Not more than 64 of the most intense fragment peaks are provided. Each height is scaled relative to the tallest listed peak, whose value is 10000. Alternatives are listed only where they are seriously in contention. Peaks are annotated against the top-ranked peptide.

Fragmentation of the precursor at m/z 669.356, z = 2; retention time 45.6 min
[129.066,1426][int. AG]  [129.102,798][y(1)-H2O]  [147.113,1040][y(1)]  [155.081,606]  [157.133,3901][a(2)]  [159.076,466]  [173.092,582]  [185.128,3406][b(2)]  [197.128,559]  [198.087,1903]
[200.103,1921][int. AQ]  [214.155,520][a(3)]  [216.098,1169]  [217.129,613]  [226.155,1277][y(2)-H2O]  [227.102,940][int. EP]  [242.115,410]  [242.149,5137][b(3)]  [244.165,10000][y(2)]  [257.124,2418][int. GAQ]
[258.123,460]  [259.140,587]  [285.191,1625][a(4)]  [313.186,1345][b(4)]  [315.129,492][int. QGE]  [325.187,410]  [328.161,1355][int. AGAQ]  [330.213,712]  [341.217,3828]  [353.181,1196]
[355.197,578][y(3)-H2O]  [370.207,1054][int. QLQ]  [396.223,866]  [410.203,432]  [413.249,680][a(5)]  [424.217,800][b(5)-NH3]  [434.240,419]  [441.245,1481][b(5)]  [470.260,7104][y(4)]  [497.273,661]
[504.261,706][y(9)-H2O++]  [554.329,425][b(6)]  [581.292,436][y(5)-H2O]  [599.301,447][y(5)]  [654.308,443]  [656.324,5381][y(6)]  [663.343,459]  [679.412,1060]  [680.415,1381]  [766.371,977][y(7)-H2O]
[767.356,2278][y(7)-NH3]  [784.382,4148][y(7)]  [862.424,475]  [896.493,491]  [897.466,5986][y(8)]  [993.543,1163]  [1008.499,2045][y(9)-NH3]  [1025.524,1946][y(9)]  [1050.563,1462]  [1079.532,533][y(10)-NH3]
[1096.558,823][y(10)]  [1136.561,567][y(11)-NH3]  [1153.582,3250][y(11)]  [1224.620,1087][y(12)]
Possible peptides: {"LAGAQLQGEPEPK": "99%"}
Mods: none
Elemental formula: C58H96N16O20
Bond coverage: 11 of 12
Source protein: Uncharacterized protein (AXG93_4324s1290, A0A176W1P3)
Protein positions: 59-71
Taxon: Marchantia polymorpha
Measured neutral mass: 1336.697 Da

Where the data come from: The sample derives from Marchantia polymorpha. Enzymatic digestion was performed using trypsin. Acquired on Orbitrap Exploris 480 with HCD.